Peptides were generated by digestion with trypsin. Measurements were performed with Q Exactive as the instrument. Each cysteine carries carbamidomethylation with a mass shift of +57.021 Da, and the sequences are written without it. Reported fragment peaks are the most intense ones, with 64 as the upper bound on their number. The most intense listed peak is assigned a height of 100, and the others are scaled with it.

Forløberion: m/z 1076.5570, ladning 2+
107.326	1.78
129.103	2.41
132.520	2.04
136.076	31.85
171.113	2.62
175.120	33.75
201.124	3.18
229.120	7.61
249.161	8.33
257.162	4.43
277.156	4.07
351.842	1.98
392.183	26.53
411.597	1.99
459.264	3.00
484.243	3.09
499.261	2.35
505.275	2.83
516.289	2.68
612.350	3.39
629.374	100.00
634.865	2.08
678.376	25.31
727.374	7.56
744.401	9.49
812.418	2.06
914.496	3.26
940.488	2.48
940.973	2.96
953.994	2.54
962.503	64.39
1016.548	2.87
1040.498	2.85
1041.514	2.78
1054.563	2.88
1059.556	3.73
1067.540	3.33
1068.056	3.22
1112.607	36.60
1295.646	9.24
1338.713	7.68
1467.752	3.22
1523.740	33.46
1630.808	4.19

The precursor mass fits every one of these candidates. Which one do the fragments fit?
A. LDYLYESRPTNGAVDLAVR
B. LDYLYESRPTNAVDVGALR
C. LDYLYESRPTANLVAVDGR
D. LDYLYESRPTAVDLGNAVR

Option D: LDYLYESRPTAVDLGNAVR.

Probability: 99%
Peak assignments:
y(6): 629.374
y(17)++: 962.503
y(11): 1112.607
y(1): 175.120
b(13): 1523.740
immonium Y: 136.076
b(3): 392.183
y(13)++: 678.376
y(7): 744.401
int YL-CO: 249.161
y(13)-NH3: 1338.713
b(2): 229.120
y(7)-NH3: 727.374
y(2)-NH3: 257.162
y(15)-NH3: 1630.808
int YL: 277.156
y(6)-NH3: 612.350
precursor-H2O++: 1067.540
y(9): 914.496
precursor-NH3++: 1068.056
y(14)-NH3: 1467.752
a(2): 201.124
int PTAVD: 484.243
y(4): 459.264
b(8): 1040.498
b(4): 505.275
y(5): 516.289
int AV: 171.113
y(17)-NH3++: 953.994
y(5)-NH3: 499.261
y(12)++: 634.865